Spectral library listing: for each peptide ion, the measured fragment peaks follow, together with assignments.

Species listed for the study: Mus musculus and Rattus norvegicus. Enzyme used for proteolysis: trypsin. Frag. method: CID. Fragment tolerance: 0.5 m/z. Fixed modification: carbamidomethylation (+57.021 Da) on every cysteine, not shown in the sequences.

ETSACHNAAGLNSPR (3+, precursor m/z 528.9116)
1) (359.08, 21) <y3>
2) (427.17, 79) <b8-H2O^2+>
3) (445.29, 12)
4) (446.34, 13)
5) (448.44, 13)
6) (456.16, 15)
7) (457.29, 12)
8) (462.54, 41)
9) (469.27, 13)
10) (471.70, 33) <b9^2+>
11) (473.21, 84) <y4>
12) (481.02, 22)
13) (482.31, 18)
14) (484.27, 11)
15) (486.17, 18)
16) (487.73, 15)
17) (488.56, 21)
18) (489.91, 18)
19) (491.13, 24)
20) (492.29, 11)
21) (493.68, 25)
22) (494.91, 21)
23) (495.87, 21)
24) (497.12, 23)
25) (498.07, 33)
26) (500.20, 29) <b10^2+>
27) (501.54, 57)
28) (502.32, 21)
29) (503.47, 19)
30) (553.44, 16)
31) (557.20, 12)
32) (574.20, 14)
33) (586.32, 14) <y5>
34) (595.22, 15)
35) (596.16, 13)
36) (598.78, 14) <y11^2+>
37) (602.50, 15)
38) (607.75, 11)
39) (616.23, 11)
40) (617.27, 11)
41) (619.76, 15)
42) (625.02, 17)
43) (626.24, 19)
44) (628.48, 12)
45) (634.49, 16) <y12^2+>
46) (641.21, 13)
47) (642.15, 12)
48) (643.32, 100) <y6>
49) (646.27, 15)
50) (649.97, 14)
51) (653.62, 18)
52) (656.31, 12)
53) (662.31, 22)
54) (668.60, 15)
55) (673.95, 20)
56) (677.88, 37) <y13^2+>
57) (692.48, 12)
58) (703.48, 13)
59) (706.05, 13) <b14^2+>
60) (714.39, 24) <y7>
61) (720.38, 16)
62) (782.31, 13)
63) (853.32, 37)
64) (981.38, 27)
Chance of being right: 99%

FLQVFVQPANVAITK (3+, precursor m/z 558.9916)
1) (228.17, 4)
2) (331.10, 4)
3) (353.71, 3)
4) (367.70, 11)
5) (375.21, 7)
6) (389.33, 7) <b3>
7) (407.32, 49) <y8^2+>
8) (410.15, 5)
9) (431.78, 15) <b7^2+>
10) (432.52, 4)
11) (460.37, 11) <a4>
12) (462.41, 14) <y9-H2O^2+>
13) (471.45, 8) <y9^2+ or b8-H2O^2+>
14) (480.30, 4) <b8^2+>
15) (488.41, 10) <b4>
16) (493.51, 6)
17) (501.44, 5)
18) (505.51, 5)
19) (514.54, 4)
20) (515.50, 7)
21) (517.32, 4)
22) (520.92, 5) <y10^2+>
23) (522.81, 7)
24) (524.61, 4)
25) (529.64, 5)
26) (531.35, 19) <y5>
27) (532.51, 8) <y5 13C>
28) (533.69, 3)
29) (576.72, 4)
30) (585.63, 5)
31) (594.40, 9) <y11^2+>
32) (602.47, 5)
33) (613.17, 4)
34) (618.43, 5)
35) (621.55, 5)
36) (623.57, 7)
37) (625.01, 4)
38) (633.88, 5)
39) (635.37, 44) <b5>
40) (641.47, 5)
41) (644.04, 3) <y12^2+>
42) (645.37, 21) <y6>
43) (647.66, 9)
44) (649.13, 4)
45) (651.92, 6)
46) (654.23, 4)
47) (658.16, 4)
48) (671.89, 4)
49) (681.13, 3)
50) (688.30, 3)
51) (699.25, 3)
52) (706.80, 4)
53) (707.95, 8) <y13^2+>
54) (714.77, 4)
55) (716.53, 6)
56) (723.62, 17)
57) (726.48, 3)
58) (734.46, 31) <b6>
59) (745.31, 4)
60) (763.59, 8)
61) (781.18, 8)
62) (813.53, 100) <y8>
63) (862.54, 15) <b7>
64) (924.61, 4)
Chance of being right: 99%

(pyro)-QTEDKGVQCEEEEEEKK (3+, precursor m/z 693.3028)
1) (241.11, 15)
2) (275.15, 20) <y2>
3) (290.04, 16)
4) (387.34, 33)
5) (388.15, 12)
6) (419.15, 12)
7) (451.78, 23)
8) (460.59, 13)
9) (515.26, 29) <b9^2+ or y4-H2O>
10) (533.26, 40) <y4>
11) (541.34, 24)
12) (549.20, 18)
13) (579.58, 29) <b10^2+ or y14^3+>
14) (596.39, 15) <y9-H2O^2+>
15) (605.28, 59) <y9^2+>
16) (624.24, 26) <b6-H2O>
17) (642.24, 32) <b6>
18) (643.36, 14) <b6 13C>
19) (644.38, 24) <b11^2+ or y5-H2O>
20) (651.49, 35)
21) (652.46, 15)
22) (653.40, 23)
23) (657.49, 12)
24) (660.53, 97)
25) (661.38, 39)
26) (662.29, 41) <y5>
27) (663.10, 20) <y5 13C>
28) (664.15, 12)
29) (713.39, 13)
30) (720.90, 13)
31) (723.38, 22) <b7-H2O>
32) (724.37, 15)
33) (738.51, 17)
34) (741.32, 91) <b7>
35) (742.26, 27) <b7 13C>
36) (747.25, 73) <y12^2+>
37) (747.94, 56)
38) (753.36, 16)
39) (758.31, 16)
40) (771.90, 12)
41) (773.36, 21) <b13^2+ or y6-H2O>
42) (791.34, 71) <y6>
43) (792.38, 26) <y6 13C>
44) (802.50, 17) <y13-H2O^2+>
45) (811.58, 54) <y13^2+>
46) (851.44, 16)
47) (852.44, 18)
48) (859.70, 13)
49) (869.20, 100) <y14^2+>
50) (870.19, 23)
51) (902.39, 23) <b15^2+ or y7-H2O>
52) (903.40, 17)
53) (920.41, 73) <y7>
54) (921.39, 25) <y7 13C>
55) (933.76, 15)
56) (938.38, 17)
57) (975.62, 30)
58) (1029.44, 15) <b9>
59) (1031.41, 16) <y8-H2O>
60) (1049.44, 37) <y8>
61) (1050.43, 15) <y8 13C>
62) (1158.44, 14) <b10>
63) (1209.51, 37) <y9>
64) (1210.56, 15) <y9 13C>
Chance of being right: 99%

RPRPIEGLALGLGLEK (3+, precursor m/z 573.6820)
1) (258.12, 6) <y2-H2O>
2) (375.16, 5)
3) (446.35, 9) <y4>
4) (460.55, 8) <b8^2+>
5) (466.60, 6)
6) (495.98, 13) <b9^2+>
7) (519.16, 5)
8) (538.31, 5)
9) (539.09, 5)
10) (581.11, 25) <b11^2+>
11) (588.46, 6)
12) (614.52, 5)
13) (615.75, 5)
14) (616.45, 11) <y6>
15) (617.42, 5) <y6 13C>
16) (618.50, 4)
17) (623.27, 9)
18) (623.96, 7)
19) (629.11, 4)
20) (632.66, 8)
21) (637.63, 9) <b12^2+>
22) (644.23, 5)
23) (645.87, 4)
24) (650.57, 6)
25) (652.15, 8)
26) (656.76, 6)
27) (657.66, 7)
28) (659.54, 7)
29) (666.12, 100) <b13^2+>
30) (666.93, 14)
31) (670.67, 7)
32) (672.93, 4)
33) (675.62, 5)
34) (677.08, 5)
35) (679.76, 10)
36) (680.53, 6)
37) (683.63, 7)
38) (684.42, 7)
39) (688.80, 10)
40) (693.74, 5)
41) (694.67, 5)
42) (708.72, 40)
43) (709.50, 5)
44) (713.60, 5)
45) (716.67, 5)
46) (721.80, 8)
47) (722.61, 36) <b14^2+>
48) (723.47, 5)
49) (729.39, 7) <y7>
50) (746.56, 32)
51) (747.51, 7)
52) (760.70, 4)
53) (773.25, 16)
54) (777.91, 5)
55) (778.60, 7)
56) (782.22, 8) <y15^2+>
57) (787.16, 62) <b15^2+>
58) (787.95, 9)
59) (796.11, 12)
60) (800.62, 6) <y8>
61) (801.78, 5)
62) (830.78, 12)
63) (831.68, 5)
64) (873.96, 4)
Chance of being right: 99%

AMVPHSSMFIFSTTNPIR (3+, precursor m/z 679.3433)
1) (209.12, 34)
2) (226.20, 31)
3) (326.24, 36)
4) (336.29, 63)
5) (385.32, 44) <y3>
6) (435.33, 67)
7) (436.24, 43)
8) (450.21, 27)
9) (452.41, 73)
10) (468.30, 27) <y8^2+>
11) (499.42, 58) <y4>
12) (520.01, 28)
13) (531.10, 27)
14) (537.16, 33)
15) (551.25, 55) <b10^2+>
16) (562.40, 77)
17) (569.56, 28)
18) (600.47, 67) <y5>
19) (619.27, 50)
20) (620.39, 38)
21) (623.33, 34) <b6>
22) (624.66, 44)
23) (625.46, 52)
24) (643.45, 76)
25) (649.47, 31)
26) (651.58, 47)
27) (652.28, 34)
28) (652.97, 34)
29) (701.44, 69) <y6>
30) (715.34, 35)
31) (725.66, 58)
32) (747.53, 29)
33) (748.66, 35)
34) (749.62, 62)
35) (752.37, 92)
36) (760.56, 72)
37) (769.49, 28) <b14^2+>
38) (772.07, 40)
39) (788.43, 60) <y7>
40) (789.64, 34)
41) (790.77, 56)
42) (808.34, 38)
43) (812.63, 28)
44) (819.82, 51) <y14^2+>
45) (826.31, 33) <b15^2+>
46) (833.91, 57)
47) (841.78, 43)
48) (842.69, 100)
49) (843.63, 36)
50) (850.10, 44)
51) (869.86, 27)
52) (883.75, 36)
53) (899.55, 60)
54) (905.28, 56)
55) (907.07, 35)
56) (910.48, 47)
57) (911.51, 60)
58) (917.78, 32) <y16^2+>
59) (935.43, 31) <y8>
60) (947.92, 42)
61) (988.54, 41) <b9>
62) (1024.66, 30)
63) (1101.51, 43) <b10>
64) (1102.47, 29) <b10 13C>
Chance of being right: 99%